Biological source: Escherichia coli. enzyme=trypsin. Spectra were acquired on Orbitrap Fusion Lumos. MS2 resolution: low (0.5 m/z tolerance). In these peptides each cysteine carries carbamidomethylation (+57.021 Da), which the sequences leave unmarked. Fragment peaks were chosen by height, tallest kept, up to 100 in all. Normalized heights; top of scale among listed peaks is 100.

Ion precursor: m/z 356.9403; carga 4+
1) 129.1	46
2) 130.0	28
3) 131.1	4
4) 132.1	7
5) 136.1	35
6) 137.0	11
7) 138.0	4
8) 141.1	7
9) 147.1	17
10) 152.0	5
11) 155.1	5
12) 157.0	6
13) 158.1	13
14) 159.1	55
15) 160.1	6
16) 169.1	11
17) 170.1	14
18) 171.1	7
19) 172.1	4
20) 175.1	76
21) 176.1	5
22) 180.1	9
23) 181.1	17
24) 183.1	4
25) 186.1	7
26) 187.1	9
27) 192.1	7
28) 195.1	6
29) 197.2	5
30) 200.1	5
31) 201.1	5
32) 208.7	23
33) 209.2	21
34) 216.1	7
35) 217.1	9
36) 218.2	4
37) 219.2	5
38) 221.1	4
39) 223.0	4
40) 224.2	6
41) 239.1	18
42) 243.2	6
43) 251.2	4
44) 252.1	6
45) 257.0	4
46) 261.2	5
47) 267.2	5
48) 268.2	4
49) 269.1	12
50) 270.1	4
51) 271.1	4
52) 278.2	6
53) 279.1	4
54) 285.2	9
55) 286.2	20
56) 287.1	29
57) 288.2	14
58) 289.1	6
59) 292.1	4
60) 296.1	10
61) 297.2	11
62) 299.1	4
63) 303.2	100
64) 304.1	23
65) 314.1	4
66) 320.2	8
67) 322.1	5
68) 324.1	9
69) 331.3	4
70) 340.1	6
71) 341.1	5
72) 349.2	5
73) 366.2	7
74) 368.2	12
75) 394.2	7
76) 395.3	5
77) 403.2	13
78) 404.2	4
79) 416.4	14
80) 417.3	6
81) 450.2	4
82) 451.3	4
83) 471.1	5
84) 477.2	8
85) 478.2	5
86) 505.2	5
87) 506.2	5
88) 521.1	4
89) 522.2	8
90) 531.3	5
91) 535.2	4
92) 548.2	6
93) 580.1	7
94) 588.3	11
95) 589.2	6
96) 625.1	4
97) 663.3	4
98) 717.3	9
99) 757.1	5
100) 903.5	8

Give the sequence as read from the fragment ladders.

The precursor at m/z 356.9403 with charge 4+ has a neutral mass of 1423.732 Da.

With water plus a proton (19.018) as the starting point, the y ladder from the C-terminus reads:
y1 175.1: +156.1 = R
y2 303.2: +128.1 = K/Q
y3 416.4: +113.2 = L/I
y4 531.3: +114.9 = D
y5 588.3: +57.0 = G
y6 717.3: +129.0 = E
y7 903.5: +186.2 = W
Final y -> MH+: 521.2 = unidentified residues

Starting from a proton (1.007), the b series reads from the N-terminus:
b2 186.1: +185.1 = a mass that would fit A + N, or G + K/Q
b3 314.1: +128.0 = K/Q
b5 522.2: +208.1 = a mass that would fit A + H

Combined: [185.1 Da](K/Q)[208.1 Da]WEGDL(K/Q)R. These steps give only the mass of each gap. L is written for L/I.

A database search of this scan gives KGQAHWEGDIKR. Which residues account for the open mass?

KG accounts for the 185.1 gap (calc. 185.116).
AH accounts for the 208.1 gap (calc. 208.096).
Whole peptide: calculated 1423.732 Da, measured 1423.732.

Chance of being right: 0.99
Matched peaks: 159.1: Imm-W; 169.1: b2-17; 175.1: y1; 186.1: b2; 208.7: y3^2; 285.2: y2-18; 286.2: a3 or y2-17; 296.1: b3-18 or y7-18^3; 297.2: b3-17; 303.2: y2; 314.1: b3; 368.2: b4-17; 416.4: y3; 522.2: b5; 531.3: y4; 588.3: y5; 717.3: y6; 903.5: y7